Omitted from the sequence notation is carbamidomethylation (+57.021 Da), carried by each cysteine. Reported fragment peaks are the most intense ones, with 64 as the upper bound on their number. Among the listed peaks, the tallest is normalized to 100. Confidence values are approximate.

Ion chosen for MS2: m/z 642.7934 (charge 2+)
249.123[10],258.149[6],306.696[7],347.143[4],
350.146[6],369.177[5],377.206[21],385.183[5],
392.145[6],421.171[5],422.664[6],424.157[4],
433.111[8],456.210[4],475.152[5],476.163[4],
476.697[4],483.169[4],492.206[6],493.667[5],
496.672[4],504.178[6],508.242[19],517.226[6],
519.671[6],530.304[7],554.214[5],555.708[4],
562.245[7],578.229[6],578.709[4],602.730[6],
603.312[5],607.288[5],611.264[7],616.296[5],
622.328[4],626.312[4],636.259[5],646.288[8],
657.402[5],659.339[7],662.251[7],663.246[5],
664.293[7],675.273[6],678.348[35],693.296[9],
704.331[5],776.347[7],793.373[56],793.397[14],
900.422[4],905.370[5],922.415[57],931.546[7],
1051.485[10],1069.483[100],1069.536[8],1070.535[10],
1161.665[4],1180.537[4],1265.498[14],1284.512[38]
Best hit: SQFEDGIMTEK
Match probability: 99%
Chemical formula: C54H85N13O21S | Monoisotopic mass: 1283.5704 Da | Precursor mass error: +1.5 ppm | Bonds covered: 6 of 10 | Observed mass: 1283.572 Da | Order taken from the database: S1-Q2, G6-I7, T9-K11
Fragment assignments: 377.21 y3, 508.24 y4, 678.35 y6, 793.37 y7, 922.42 y8, 1069.48 y9, 492.21 b4, 603.31 y5-H2O, 776.35 y7-NH3, 392.15 internal FED

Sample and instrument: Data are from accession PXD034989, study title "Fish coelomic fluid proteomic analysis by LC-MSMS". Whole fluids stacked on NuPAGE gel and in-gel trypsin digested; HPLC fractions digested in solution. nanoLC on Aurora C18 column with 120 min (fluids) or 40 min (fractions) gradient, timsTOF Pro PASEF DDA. Digestion of the proteins employed trypsin. These spectra were measured on timsTOF Pro.